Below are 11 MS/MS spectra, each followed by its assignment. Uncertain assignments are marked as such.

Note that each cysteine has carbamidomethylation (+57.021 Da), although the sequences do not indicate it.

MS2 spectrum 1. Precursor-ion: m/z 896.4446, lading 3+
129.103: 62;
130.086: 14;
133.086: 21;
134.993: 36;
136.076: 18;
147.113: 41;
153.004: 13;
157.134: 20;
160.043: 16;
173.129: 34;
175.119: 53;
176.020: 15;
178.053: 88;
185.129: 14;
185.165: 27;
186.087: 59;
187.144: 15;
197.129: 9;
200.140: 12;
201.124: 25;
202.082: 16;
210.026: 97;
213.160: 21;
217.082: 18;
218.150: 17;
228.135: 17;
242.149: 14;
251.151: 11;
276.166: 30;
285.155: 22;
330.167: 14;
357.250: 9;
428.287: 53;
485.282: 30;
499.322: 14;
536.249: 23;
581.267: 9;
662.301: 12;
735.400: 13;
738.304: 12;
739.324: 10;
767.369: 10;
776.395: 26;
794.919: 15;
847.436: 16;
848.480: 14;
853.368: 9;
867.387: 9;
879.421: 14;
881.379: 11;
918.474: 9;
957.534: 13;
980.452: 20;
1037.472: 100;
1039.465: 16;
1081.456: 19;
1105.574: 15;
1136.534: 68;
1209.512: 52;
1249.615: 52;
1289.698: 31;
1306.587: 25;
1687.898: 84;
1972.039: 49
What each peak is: 175.119 y1, 276.166 y2, 536.249 y4, 738.304 y6, 980.452 y8, 1037.472 y9, 1136.534 y10, 1249.615 y11, 201.124 b2, 581.267 b5, 881.379 b8, 1081.456 b10, 1209.512 b11, 173.129 a2
Likeliest peptide: TVNEHANDEAQLLLVGNKSDMETR picked at isotope +3 - good, 90%

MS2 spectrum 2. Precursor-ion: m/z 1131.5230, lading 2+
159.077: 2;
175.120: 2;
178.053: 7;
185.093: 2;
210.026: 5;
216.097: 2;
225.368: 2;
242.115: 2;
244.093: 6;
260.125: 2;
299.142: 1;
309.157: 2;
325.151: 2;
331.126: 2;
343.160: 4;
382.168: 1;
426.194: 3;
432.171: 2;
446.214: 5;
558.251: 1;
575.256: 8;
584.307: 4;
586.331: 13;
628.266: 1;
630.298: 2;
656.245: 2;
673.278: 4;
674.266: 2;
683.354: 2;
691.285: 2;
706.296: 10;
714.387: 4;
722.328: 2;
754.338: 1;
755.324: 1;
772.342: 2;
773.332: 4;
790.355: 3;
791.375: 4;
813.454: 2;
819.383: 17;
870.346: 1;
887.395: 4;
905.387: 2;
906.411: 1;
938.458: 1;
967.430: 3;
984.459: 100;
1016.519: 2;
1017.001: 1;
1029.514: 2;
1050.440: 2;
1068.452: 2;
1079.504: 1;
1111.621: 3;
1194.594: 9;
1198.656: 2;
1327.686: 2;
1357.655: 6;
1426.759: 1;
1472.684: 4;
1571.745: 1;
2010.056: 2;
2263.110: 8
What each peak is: 887.395 y7, 984.459 y8, 1194.594 y10, 1357.655 y11, 1571.745 y13, 159.077 b2, 260.125 b3, 691.285 b7, 790.355 b8, 905.387 b9, 1068.452 b10, 1472.684 b14, 967.430 y8-NH3, 242.115 b3-H2O, 343.160 b4-H2O, 558.251 b6-H2O, 673.278 b7-H2O, 674.266 b7-NH3, 772.342 b8-H2O, 773.332 b8-NH3, 1050.440 b10-H2O, 216.097 int(TN), 309.157 int(PPN), 331.126 int(TND), 432.171 int(TTND), 446.214 int(PPNH), 575.256 int(PPNHE), 706.296 int(PPNHEM), 722.328 int(PNHEMI)
Likeliest peptide: TGTTTNDVDYPIPPNHEMIF - good, 90%

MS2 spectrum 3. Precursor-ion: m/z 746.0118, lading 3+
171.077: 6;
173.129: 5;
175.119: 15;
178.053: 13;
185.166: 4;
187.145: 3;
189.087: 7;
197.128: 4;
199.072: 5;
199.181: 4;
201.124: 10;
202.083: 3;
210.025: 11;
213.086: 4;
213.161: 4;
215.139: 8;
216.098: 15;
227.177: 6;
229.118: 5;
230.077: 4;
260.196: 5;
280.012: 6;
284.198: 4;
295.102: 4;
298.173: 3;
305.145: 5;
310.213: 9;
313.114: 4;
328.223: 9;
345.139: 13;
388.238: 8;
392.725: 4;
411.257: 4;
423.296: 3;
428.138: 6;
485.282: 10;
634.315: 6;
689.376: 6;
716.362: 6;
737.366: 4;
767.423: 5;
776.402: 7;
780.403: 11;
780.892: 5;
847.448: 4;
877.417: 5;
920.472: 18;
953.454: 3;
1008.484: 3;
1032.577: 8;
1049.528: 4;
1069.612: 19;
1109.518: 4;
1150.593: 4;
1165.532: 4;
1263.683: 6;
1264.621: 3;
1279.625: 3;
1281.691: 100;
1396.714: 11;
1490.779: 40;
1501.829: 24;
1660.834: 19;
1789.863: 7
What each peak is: 175.119 y1, 388.238 y3, 392.725 y7++, 1069.612 y10, 1281.691 y12, 1396.714 y13, 780.403 y14++, 1660.834 y15, 1789.863 y16, 767.423 y7-NH3, 1263.683 y12-H2O, 199.072 b2-H2O, 313.114 b3-H2O, 428.138 b4-H2O, 189.087 a2
Likeliest peptide: ESNDETYDPDTLAPALDGRR picked at isotope +1 - good, 90%

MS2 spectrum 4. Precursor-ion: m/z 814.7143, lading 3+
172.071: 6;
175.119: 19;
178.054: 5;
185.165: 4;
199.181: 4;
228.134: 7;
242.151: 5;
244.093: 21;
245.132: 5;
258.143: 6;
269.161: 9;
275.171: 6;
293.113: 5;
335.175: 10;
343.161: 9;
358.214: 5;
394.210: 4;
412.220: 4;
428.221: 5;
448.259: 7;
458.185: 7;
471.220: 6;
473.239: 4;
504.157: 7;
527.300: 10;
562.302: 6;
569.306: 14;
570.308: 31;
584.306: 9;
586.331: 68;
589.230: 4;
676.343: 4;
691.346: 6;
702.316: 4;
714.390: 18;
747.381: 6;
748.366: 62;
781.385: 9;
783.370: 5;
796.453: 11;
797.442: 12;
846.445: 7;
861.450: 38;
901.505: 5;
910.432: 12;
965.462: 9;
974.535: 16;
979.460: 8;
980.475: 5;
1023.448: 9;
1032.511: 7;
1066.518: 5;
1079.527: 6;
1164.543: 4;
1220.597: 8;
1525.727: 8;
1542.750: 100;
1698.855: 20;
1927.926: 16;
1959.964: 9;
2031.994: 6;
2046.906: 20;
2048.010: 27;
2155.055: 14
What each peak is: 275.171 y2, 781.385 y6, 910.432 y7, 1066.518 y9, 1698.855 y14, 1927.926 y16, 1164.543 y20++, 172.071 b2, 258.143 y2-NH3
Likeliest peptide: NGDN(deam)INDIRAEYGVEMDFLQK - fair, 65% / NGDNIN(deam)DIRAEYGVEMDFLQK - speculative, 15%

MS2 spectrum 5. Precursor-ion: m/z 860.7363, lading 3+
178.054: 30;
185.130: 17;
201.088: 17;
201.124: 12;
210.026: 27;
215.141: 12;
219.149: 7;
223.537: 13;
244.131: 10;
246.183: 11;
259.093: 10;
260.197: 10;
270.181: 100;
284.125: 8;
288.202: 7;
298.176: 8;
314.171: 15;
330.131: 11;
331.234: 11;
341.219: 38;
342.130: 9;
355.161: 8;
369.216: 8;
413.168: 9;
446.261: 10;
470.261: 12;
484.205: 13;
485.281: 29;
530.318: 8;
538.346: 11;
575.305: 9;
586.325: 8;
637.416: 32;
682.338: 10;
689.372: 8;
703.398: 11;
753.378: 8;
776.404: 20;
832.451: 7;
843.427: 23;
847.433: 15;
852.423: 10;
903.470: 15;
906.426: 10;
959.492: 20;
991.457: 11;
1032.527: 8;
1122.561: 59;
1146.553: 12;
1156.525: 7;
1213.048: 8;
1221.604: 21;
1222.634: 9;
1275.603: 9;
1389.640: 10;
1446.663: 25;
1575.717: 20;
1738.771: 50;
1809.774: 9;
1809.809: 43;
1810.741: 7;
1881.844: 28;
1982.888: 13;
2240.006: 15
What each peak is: 260.197 y2, 331.234 y3, 446.261 y4, 575.305 y5, 703.398 y6, 832.451 y7, 903.470 y8, 1032.527 y9, 1146.553 y10, 1275.603 y11, 1389.640 y12, 1446.663 y13, 1575.717 y14, 1738.771 y15, 1809.809 y16, 991.457 y18++, 2240.006 y20, 270.181 b2, 341.219 b3, 470.261 b4, 682.338 b6-H2O, 753.378 b7-H2O, 185.130 int(LA), 201.088 int(AE), 244.131 int(TAA), 259.093 int(EE), 314.171 int(LAE), 330.131 int(AEE)
Likeliest peptide: (carb)-ILAEETAAYEGNENEAEKEDALK - good, 85%

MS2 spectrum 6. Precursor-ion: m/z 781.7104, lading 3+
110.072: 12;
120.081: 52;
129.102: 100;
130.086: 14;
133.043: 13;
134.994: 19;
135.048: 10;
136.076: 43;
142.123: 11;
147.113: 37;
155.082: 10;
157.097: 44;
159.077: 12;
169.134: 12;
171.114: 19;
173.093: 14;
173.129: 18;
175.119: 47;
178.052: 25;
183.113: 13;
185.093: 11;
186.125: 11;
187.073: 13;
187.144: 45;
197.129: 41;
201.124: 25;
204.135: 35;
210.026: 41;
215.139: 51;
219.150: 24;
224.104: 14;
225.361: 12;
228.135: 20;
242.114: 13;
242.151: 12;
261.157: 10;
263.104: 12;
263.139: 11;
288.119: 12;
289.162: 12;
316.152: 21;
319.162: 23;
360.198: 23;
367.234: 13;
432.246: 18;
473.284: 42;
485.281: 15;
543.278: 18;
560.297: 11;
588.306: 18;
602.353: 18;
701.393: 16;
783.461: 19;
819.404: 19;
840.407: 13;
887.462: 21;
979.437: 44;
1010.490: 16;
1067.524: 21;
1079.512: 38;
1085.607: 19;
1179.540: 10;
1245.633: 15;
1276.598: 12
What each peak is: 147.113 y1, 204.135 y2, 319.162 y3, 432.246 y4, 560.297 y5, 819.404 y7, 979.437 y8, 1179.540 y10, 1276.598 y11, 157.097 b2, 228.135 b3, 1067.524 b12, 130.086 y1-NH3, 186.125 y2-H2O, 543.278 y5-NH3, 129.102 a2, 224.104 int(GPS-H2O), 242.114 int(GPS), 110.072 immonium H, 120.081 immonium F, 133.043 immonium C(cam)
Likeliest peptide: GVAPASHTFAAGPSLCCVQIDGK - firm, 99%

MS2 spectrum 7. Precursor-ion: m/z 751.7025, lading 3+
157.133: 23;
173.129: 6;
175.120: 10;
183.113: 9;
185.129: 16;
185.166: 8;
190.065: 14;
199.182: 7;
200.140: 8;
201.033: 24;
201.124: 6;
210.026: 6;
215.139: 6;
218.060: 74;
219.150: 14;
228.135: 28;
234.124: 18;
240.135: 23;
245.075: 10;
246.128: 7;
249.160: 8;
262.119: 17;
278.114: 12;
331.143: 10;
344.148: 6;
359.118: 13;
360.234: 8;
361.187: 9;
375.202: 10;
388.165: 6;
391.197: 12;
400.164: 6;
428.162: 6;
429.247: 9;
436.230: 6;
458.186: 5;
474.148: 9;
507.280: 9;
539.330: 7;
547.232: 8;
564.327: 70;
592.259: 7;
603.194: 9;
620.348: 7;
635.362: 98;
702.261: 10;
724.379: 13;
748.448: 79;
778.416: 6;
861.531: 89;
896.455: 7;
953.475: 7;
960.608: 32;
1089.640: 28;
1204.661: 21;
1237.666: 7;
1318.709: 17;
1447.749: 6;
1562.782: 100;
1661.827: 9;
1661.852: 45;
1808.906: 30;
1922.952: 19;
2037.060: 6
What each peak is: 360.234 y3, 564.327 y5, 635.362 y6, 748.448 y7, 861.531 y8, 960.608 y9, 1089.640 y10, 1204.661 y11, 1318.709 y12, 1447.749 y13, 724.379 y13++, 1562.782 y14, 1661.852 y15, 1808.906 y16, 1922.952 y17, 218.060 b2, 331.143 b3, 592.259 b5, 896.455 y16-NH3++, 953.475 y17-NH3++, 428.162 b4-NH3, 190.065 a2, 157.133 int(LA-CO), 185.129 int(LA), 200.140 int(LN-CO), 228.135 int(LN), 234.124 int(NF-CO), 245.075 int(DE), 262.119 int(NF), 359.118 int(DEN), 361.187 int(NFV), 375.202 int(LNF), 388.165 int(CLN), 458.186 int(VDEN), 474.148 int(DEND)
Likeliest peptide: GCLNFVDENDEVLLAGFGRK - firm, 99%

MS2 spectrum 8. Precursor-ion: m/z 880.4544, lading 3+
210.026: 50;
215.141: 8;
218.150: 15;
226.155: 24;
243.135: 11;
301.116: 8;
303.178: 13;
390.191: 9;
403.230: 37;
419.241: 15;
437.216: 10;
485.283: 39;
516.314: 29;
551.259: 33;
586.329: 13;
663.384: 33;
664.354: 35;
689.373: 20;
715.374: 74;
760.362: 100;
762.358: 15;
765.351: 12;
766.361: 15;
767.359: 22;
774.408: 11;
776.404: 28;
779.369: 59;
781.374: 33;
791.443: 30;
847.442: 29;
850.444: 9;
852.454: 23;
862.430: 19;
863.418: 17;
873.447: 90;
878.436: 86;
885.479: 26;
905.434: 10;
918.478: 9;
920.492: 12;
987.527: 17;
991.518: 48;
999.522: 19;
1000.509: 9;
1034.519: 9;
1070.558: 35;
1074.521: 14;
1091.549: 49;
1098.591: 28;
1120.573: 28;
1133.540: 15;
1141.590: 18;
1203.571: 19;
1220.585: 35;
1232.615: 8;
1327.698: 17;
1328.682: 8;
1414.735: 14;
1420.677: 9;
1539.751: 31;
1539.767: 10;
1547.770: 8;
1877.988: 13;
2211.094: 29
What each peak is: 303.178 y2, 715.374 y6, 885.479 y8, 999.522 y9, 1070.558 y10, 1141.590 y11, 1539.751 y14, 1877.988 y17, 419.241 b3, 760.362 b6, 873.447 b7, 1098.591 b9, 1232.615 y22-NH3++
Likeliest peptide: RYVPEDIPKPDWAANGLPVSEQR picked at isotope +2 - firm, 99%

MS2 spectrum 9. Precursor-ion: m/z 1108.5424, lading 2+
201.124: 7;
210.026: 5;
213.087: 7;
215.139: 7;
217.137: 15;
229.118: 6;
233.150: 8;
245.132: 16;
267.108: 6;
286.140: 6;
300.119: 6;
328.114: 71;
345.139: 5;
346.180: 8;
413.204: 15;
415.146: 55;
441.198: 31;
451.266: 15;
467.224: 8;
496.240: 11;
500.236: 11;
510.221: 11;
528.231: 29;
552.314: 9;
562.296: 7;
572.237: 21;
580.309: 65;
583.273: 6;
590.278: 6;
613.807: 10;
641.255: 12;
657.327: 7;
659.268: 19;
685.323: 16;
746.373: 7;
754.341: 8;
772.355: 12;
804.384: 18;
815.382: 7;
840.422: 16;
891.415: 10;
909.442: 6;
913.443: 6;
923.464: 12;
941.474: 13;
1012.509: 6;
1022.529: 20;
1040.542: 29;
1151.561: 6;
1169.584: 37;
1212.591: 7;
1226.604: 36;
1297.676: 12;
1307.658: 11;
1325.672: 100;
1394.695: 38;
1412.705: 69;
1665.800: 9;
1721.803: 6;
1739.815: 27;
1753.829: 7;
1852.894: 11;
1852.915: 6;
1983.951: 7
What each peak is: 233.150 y2, 804.384 y7, 891.415 y8, 201.124 b2, 451.266 b4, 580.309 b5, 840.422 b7, 941.474 b8, 1040.542 b9, 1169.584 b10, 1226.604 b11, 613.807 b11++, 1325.672 b12, 1412.705 b13, 1739.815 b16, 1852.894 b17, 1983.951 b18, 215.139 y2-H2O, 346.180 y3-H2O, 562.296 b5-H2O, 923.464 b8-H2O, 1022.529 b9-H2O, 1307.658 b12-H2O, 1394.695 b13-H2O, 746.373 b14-H2O++, 1721.803 b16-H2O, 552.314 a5, 1297.676 a12, 213.087 int(PD), 217.137 int(LM-CO), 229.118 int(VE), 245.132 int(LM), 267.108 int(HE), 286.140 int(VEG), 300.119 int(SPD), 328.114 int(PDD), 415.146 int(SPDD), 441.198 int(PDDL), 467.224 int(SLHE), 572.237 int(PDDLM), 685.323 int(PDDLML)
Likeliest peptide: LSLHEPYTVEGVSPDDLMLT - firm, 99%

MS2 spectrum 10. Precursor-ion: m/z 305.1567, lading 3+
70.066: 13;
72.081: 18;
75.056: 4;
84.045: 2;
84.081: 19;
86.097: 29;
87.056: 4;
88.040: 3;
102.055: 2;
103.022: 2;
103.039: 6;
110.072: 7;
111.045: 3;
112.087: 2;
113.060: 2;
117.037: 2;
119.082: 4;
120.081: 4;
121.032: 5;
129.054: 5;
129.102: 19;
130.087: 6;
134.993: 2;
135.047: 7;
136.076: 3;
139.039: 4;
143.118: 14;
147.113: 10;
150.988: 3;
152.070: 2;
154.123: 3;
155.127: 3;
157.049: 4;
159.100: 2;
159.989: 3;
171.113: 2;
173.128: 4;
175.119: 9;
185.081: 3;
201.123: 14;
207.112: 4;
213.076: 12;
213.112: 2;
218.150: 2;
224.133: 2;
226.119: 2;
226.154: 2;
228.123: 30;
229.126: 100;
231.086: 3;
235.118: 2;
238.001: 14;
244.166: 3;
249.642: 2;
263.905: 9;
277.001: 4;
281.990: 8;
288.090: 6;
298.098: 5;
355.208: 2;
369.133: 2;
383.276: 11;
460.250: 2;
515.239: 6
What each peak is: 147.113 y1, 218.150 y2, 355.208 y3, 515.239 y4, 171.113 b2, 129.102 y1-H2O, 130.087 y1-NH3, 201.123 y2-NH3, 143.118 a2, 369.133 int(CHA), 72.081 immonium V, 84.081 immonium K-NH3, 86.097 immonium L/I, 88.040 immonium D, 110.072 immonium H
Likeliest peptide: AVDLCHAK - fair, 80%

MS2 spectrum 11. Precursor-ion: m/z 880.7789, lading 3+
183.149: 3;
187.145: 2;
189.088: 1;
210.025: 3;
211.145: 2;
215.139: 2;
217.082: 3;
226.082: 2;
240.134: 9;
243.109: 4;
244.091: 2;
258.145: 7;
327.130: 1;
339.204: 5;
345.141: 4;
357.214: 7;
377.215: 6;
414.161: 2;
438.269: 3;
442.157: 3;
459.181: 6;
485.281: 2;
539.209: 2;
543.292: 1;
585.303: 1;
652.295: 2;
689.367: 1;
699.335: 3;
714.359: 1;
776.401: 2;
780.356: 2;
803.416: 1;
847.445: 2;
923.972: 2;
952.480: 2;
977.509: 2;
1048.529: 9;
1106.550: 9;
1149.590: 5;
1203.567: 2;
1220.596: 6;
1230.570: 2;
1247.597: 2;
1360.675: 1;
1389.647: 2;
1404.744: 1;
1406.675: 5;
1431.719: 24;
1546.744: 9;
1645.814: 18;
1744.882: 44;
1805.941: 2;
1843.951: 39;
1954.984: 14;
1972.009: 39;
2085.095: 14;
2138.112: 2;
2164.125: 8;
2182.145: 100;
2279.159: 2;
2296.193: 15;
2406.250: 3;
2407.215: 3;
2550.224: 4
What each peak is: 377.215 y3, 1247.597 y11, 1360.675 y12, 1431.719 y13, 1546.744 y14, 1645.814 y15, 1744.882 y16, 1843.951 y17, 1972.009 y18, 2085.095 y19, 2182.145 y20, 2296.193 y21, 217.082 b2, 345.141 b3, 459.181 b4, 1230.570 y11-NH3, 1954.984 y18-NH3, 2164.125 y20-H2O, 2279.159 y21-NH3, 2406.250 y22-H2O, 2407.215 y22-NH3, 327.130 b3-H2O, 442.157 b4-NH3, 539.209 b5-NH3, 652.295 b6-NH3, 780.356 b7-NH3, 977.509 b9-H2O, 189.088 a2, 183.149 int(PI-CO), 187.145 int(IT-CO), 211.145 int(PI), 215.139 int(IT), 243.109 int(QN), 244.091 int(DQ), 339.204 int(PIQ), 438.269 int(PIQV)
Likeliest peptide: TDQNPIQVVVDAITNTGPREDTTR - firm, 99%

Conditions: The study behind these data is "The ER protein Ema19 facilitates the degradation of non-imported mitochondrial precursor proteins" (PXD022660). The study's record names Chlamydomonas reinhardtii and Saccharomyces cerevisiae. The protein sample was treated with trypsin for digestion. Acquisition was done on Q Exactive HF. Peaks come from MaxQuant's processed lists, in which most multiply charged fragments are given as 1+.